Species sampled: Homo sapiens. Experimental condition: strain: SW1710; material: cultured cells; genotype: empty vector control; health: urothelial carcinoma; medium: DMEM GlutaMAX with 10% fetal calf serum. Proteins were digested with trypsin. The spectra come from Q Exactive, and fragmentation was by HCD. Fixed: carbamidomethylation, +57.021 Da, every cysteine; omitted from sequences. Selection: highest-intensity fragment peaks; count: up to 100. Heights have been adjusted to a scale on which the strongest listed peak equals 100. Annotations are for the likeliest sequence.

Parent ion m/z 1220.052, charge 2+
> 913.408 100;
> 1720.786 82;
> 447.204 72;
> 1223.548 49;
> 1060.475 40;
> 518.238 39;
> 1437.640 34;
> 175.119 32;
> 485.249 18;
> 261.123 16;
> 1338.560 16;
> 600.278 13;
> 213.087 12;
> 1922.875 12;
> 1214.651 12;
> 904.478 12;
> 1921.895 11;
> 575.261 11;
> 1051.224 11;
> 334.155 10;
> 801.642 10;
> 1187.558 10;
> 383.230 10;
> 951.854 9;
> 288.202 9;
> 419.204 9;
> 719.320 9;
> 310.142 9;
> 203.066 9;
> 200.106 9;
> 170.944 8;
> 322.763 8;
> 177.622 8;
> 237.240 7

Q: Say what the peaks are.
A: 175.119 (y1) | 261.123 (b2) | 334.155 (int FW) | 383.230 (int PSVV) | 419.204 (a3) | 447.204 (b3) | 485.249 (y3) | 518.238 (b4) | 575.261 (b5) | 600.278 (y4) | 719.320 (b7) | 913.408 (y7) | 1060.475 (y8) | 1223.548 (y9) | 1338.560 (y10) | 1437.640 (y11) | 1720.786 (y14) | 1921.895 (y17)

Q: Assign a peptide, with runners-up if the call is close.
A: (+42.01)-AFWAGGSPSVVDYFPSEDFYR
Estimated probability: 0.99

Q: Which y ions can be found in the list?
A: y1, y3, y4, y7, y8, y9, y10, y11, y14 and y17.

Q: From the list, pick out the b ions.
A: b2, b3, b4, b5 and b7.

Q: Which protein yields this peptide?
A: Arginyl-tRNA--protein transferase 1 (ATE1, O95260), residues 2 to 22.